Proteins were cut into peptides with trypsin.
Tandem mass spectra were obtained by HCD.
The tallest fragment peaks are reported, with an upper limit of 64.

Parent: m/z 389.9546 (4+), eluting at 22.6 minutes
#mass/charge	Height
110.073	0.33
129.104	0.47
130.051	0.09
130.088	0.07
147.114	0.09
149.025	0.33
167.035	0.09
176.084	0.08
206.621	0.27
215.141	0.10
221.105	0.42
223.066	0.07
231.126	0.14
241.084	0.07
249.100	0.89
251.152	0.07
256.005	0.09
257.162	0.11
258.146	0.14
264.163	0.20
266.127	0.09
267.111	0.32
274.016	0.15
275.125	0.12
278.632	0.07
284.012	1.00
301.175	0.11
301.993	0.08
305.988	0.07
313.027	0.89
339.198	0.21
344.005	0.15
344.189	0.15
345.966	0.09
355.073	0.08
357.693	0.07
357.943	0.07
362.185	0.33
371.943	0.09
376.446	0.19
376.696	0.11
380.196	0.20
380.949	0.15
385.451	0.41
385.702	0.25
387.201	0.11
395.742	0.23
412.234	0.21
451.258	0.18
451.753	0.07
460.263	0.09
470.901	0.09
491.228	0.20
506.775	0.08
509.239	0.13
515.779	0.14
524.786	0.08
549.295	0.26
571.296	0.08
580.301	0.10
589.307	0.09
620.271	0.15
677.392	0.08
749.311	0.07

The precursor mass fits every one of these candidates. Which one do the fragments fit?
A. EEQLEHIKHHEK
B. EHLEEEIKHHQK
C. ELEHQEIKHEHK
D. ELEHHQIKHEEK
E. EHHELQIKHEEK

Candidate B, EHLEEEIKHHQK. Matched b and y fragment ions: 2 for A, 15 for B, 4 for C, 4 for D and 3 for E.

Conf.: 99%
Matched peaks: 110.073: imm(H), 129.104: y1-H2O, 130.088: y1-NH3, 147.114: y1, 206.621: y3(2+), 249.100: b2-H2O, 251.152: internal HL, 257.162: y2-H2O, 258.146: y2-NH3, 264.163: y6(3+), 266.127: internal HQ, 267.111: b2, 275.125: internal HH, 339.198: y5(2+), 357.693: y11(4+), 357.943: y11(4+) iso1, 362.185: b3-H2O, 380.196: b3, 385.451: precursor-H2O(4+), 385.702: precursor-NH3(4+), 395.742: y6(2+), 412.234: y3, 451.258: y7-H2O(2+), 451.753: y7-NH3(2+), 460.263: y7(2+), 470.901: b11(3+), 491.228: b4-H2O, 509.239: b4, 515.779: y8-H2O(2+), 524.786: y8(2+), 549.295: y4, 580.301: y9-H2O(2+), 589.307: y9(2+), 620.271: b5-H2O, 677.392: y5, 749.311: b6-H2O